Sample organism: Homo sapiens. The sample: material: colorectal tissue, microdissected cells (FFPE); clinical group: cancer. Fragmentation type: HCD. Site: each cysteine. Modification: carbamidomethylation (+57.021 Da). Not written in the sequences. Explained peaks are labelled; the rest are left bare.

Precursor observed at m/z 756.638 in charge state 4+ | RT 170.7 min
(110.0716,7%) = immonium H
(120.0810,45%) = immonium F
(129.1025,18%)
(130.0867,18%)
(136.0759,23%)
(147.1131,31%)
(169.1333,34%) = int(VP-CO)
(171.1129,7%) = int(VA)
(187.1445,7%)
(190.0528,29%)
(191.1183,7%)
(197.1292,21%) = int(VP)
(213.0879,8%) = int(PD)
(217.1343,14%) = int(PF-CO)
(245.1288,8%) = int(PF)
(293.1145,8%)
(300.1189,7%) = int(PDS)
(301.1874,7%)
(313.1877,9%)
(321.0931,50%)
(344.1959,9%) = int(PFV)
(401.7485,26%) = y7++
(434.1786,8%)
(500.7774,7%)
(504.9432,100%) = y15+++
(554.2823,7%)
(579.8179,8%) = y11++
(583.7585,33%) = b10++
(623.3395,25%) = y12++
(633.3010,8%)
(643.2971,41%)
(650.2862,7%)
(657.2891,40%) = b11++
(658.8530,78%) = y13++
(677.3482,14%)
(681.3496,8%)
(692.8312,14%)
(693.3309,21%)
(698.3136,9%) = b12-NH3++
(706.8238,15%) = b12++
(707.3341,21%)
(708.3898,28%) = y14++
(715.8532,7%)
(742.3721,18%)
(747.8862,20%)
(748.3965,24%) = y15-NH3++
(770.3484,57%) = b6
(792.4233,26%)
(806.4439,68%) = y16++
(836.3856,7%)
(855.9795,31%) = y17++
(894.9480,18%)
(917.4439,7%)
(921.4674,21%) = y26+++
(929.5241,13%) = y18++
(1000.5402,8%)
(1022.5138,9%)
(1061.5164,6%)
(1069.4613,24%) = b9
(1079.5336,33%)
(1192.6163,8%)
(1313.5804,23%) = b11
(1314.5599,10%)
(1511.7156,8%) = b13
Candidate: FNEEHIPDSPFVVPVASPSGDARRLTVS, probable, 90%
Modified residues: none
Formula: C134H207N37O43
Matched intensity: 60%
Protein: Filamin-A (FLNA, P21333)
Protein positions: 2311-2338
Protein's organism: Homo sapiens
Observed mass: 3022.523 Da
Stretches of unproven order: F1-N2, E3-I6, P7-S9, P18-D21, A22-S28